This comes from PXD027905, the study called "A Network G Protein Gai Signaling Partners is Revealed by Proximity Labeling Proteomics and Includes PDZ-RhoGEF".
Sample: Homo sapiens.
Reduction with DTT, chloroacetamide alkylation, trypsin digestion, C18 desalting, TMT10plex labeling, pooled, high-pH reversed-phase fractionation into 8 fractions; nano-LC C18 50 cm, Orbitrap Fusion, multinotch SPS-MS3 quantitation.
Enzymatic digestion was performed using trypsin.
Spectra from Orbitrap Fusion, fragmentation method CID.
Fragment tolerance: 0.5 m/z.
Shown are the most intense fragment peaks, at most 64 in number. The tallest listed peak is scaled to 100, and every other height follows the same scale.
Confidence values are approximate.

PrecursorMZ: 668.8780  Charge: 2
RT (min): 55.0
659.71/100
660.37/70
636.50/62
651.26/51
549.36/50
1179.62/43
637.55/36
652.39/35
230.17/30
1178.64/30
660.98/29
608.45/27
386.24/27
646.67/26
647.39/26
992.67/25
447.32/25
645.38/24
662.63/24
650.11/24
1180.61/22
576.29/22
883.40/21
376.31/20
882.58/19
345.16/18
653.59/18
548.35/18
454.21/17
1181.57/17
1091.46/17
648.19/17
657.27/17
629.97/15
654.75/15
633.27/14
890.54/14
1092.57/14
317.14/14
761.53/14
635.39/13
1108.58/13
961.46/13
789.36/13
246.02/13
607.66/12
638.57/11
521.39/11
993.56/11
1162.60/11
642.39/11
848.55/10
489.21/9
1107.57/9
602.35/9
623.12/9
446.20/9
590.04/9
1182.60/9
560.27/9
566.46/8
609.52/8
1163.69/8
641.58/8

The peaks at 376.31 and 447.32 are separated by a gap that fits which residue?
The match is alanine (A): gap 71.01, residue mass 71.04.

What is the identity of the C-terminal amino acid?
Lysine, i.e. K.

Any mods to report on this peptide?
Yes. What should be reported: a TMT 6/10/11-plex tag on the N-terminus and a TMT 6/10/11-plex tag on K9.

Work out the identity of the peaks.
317.14 is a1, 345.16 is b1, 376.31 is y1, 447.32 is y2, 489.21 is b3, 548.35 is y3, 576.29 is b4, 645.38 is y4-NH3, 647.39 is a5, 659.71 is precursor-H2O^2, 761.53 is y5, 789.36 is b6, 848.55 is y6, 890.54 is b7, 961.46 is b8, 992.67 is y8, 993.56 is y8 M+1

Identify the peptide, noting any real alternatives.
- [+229.1629]-DGSSVNTAK[+229.1629] [high]

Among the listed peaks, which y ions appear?
y1, y2, y3, y5, y6 and y8.

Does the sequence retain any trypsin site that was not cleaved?
No missed cleavages.